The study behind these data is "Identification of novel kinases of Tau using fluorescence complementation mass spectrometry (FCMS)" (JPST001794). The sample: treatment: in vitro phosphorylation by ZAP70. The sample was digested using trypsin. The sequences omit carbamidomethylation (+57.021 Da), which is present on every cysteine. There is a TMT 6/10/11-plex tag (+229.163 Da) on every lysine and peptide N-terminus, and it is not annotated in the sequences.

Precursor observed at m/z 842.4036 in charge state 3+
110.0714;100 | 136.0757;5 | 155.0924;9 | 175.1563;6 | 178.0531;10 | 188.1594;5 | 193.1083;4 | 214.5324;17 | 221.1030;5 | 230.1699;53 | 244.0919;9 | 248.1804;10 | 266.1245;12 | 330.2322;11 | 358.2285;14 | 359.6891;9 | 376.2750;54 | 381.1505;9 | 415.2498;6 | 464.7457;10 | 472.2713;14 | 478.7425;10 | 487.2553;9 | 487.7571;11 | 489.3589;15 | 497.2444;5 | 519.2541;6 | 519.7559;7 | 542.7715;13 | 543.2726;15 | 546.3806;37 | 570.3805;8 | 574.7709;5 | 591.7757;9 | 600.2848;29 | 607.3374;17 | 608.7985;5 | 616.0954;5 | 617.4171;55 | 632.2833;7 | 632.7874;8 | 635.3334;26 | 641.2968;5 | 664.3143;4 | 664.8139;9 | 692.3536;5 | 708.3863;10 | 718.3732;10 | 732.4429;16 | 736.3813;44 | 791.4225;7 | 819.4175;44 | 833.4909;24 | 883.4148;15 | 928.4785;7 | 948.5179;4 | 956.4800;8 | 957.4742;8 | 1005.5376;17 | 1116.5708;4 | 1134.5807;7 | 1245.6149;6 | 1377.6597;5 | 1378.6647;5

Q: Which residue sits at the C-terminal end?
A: K, lysine.

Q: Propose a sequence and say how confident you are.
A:
- QGGYTM[Oxidation]HQDQEGDTDAGLK, probability 99%

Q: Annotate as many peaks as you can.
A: 110.0714 is Imm-H | 617.4171 is y4 | 376.2750 is y1 | 230.1699 is cleaved tag | 736.3813 is b5 | 819.4175 is b6-CH4SO | 546.3806 is y3 | 635.3334 is b4 | 833.4909 is y6 | 607.3374 is a4 | 1005.5376 is y8 | 732.4429 is y5 | 883.4148 is b6 | 489.3589 is y2 | 358.2285 is b1 | 472.2713 is b3 | 266.1245 is internal-HQ | 330.2322 is a1 | 708.3863 is a5 | 718.3732 is b5-H2O | 381.1505 is internal-HQD | 244.0919 is internal-QD | 632.7874 is b9^2+ M+1 | 956.4800 is b7-CH4SO | 1134.5807 is y9 | 632.2833 is b9^2+ | 1245.6149 is y10-NH3 | 415.2498 is b2 | 574.7709 is b8^2+ | 1378.6647 is y11 M+1 | 1377.6597 is y11 | 136.0757 is Imm-Y | 1116.5708 is y9-H2O | 948.5179 is y7

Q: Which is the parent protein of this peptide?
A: Microtubule-associated protein tau (MAPT, P10636), residues 26 to 44.